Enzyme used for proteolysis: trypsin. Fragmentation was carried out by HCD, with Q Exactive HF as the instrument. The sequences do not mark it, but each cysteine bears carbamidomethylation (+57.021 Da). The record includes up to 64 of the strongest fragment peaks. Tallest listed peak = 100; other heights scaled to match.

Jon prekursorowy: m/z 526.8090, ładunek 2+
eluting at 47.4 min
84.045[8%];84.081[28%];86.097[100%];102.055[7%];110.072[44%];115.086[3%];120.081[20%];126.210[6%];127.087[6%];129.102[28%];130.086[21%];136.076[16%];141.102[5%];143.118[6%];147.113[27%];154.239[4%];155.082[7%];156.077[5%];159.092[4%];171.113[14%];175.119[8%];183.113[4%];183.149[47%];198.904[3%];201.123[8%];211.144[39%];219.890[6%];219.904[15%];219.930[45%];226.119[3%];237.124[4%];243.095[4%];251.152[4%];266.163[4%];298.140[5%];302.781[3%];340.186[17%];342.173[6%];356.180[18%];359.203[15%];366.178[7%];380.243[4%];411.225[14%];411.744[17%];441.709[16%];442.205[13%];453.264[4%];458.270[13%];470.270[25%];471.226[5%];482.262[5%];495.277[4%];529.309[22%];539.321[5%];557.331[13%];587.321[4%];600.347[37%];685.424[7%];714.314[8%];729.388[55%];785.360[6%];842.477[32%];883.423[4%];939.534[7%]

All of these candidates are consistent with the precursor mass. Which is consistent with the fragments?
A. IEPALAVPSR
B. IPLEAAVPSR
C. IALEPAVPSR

It's B: IPLEAAVPSR. b and y ion matches: 8 for A, 11 for B and 6 for C.

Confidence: 0.99
What each peak is: 175.119 y1, 359.203 y3, 458.270 y4, 529.309 y5, 600.347 y6, 729.388 y7, 842.477 y8, 939.534 y9, 470.270 y9++, 211.144 b2, 453.264 b4, 342.173 y3-NH3, 183.149 a2, 143.118 int(AV-CO), 171.113 int(AV), 340.186 int(PLE), 411.225 int(PLEA), 482.262 int(PLEAA), 84.045 imm(E-H2O), 86.097 imm(L/I), 102.055 imm(E)